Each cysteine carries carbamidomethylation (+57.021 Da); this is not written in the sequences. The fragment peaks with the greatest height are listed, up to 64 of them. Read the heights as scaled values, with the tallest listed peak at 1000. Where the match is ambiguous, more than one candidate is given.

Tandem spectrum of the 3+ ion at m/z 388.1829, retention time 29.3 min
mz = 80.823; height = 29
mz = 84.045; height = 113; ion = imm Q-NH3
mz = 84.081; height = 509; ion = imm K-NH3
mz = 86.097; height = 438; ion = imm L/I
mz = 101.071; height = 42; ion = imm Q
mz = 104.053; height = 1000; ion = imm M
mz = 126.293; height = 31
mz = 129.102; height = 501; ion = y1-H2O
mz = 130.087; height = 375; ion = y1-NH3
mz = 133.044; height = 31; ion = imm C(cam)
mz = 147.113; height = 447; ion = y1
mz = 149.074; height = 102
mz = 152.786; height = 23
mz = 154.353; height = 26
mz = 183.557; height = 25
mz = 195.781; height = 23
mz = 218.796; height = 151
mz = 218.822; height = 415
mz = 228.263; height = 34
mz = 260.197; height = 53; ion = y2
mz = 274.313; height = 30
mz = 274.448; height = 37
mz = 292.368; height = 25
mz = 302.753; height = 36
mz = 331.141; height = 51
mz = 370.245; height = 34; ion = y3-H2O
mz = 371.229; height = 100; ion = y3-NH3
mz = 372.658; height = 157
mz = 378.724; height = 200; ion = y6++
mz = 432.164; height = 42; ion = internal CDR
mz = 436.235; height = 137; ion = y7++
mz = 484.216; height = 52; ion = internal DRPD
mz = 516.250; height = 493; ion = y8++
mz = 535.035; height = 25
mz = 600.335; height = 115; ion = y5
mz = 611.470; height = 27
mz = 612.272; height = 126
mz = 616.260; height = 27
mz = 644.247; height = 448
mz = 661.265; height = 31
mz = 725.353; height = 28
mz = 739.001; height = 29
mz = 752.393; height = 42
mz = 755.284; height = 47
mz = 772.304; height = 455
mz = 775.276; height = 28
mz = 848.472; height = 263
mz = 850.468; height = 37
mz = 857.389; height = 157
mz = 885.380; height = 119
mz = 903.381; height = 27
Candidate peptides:
1. MCDRPDQLK (99%)
PTMs: only the fixed ones; Chemical formula: C46H79N15O16S2; Precursor mass error: -0.2 ppm; Share of listed intensity explained: 60%; Taxon: Drosophila melanogaster; Order not shown by the fragments: P5-Q7

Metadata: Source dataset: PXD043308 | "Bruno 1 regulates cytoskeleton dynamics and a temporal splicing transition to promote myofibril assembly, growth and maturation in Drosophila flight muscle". Sample origin: Drosophila melanogaster. Sample conditions: material: flight muscle. Proteolysis was carried out with trypsin. The mass spectrometer used was Q Exactive HF, with HCD as the fragmentation method.